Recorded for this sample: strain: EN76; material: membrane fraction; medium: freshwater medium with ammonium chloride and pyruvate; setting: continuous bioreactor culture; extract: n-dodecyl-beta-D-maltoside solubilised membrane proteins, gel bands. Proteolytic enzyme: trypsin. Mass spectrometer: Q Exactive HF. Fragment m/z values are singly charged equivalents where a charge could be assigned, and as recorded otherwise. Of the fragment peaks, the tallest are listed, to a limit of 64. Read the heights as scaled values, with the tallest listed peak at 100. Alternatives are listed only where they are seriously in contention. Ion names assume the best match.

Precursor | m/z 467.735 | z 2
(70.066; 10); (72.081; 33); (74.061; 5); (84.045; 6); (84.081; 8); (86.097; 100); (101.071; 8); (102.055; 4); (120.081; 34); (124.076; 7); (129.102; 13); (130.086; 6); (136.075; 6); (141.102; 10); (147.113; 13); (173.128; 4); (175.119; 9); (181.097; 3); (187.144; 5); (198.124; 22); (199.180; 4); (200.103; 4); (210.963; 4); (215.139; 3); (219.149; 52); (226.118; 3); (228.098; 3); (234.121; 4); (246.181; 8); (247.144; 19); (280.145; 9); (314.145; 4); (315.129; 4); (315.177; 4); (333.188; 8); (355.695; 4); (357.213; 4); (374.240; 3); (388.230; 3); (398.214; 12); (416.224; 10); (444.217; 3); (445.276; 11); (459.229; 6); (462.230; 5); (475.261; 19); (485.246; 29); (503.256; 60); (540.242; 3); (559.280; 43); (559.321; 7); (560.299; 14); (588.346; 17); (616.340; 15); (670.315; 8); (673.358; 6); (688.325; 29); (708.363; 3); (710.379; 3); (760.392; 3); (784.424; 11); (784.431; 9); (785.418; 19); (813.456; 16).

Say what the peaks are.
175.119 -> y1, 333.188 -> y3, 462.230 -> y4, 559.280 -> y5, 280.145 -> y5++, 688.325 -> y6, 247.144 -> b2, 315.177 -> y3-H2O, 444.217 -> y4-H2O, 670.315 -> y6-H2O, 219.149 -> a2, 70.066 -> imm P, 72.081 -> imm V, 74.061 -> imm T, 84.045 -> imm E-H2O, 102.055 -> imm E, 120.081 -> imm F

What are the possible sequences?
FVEPETGR - secure, 99%

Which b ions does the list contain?
b2.

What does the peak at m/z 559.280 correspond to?
m/z 559.280 corresponds to y5, i.e. the last 5 residues (PETGR), charge 1+.

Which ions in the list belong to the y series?
y1, y3, y4, y5 and y6.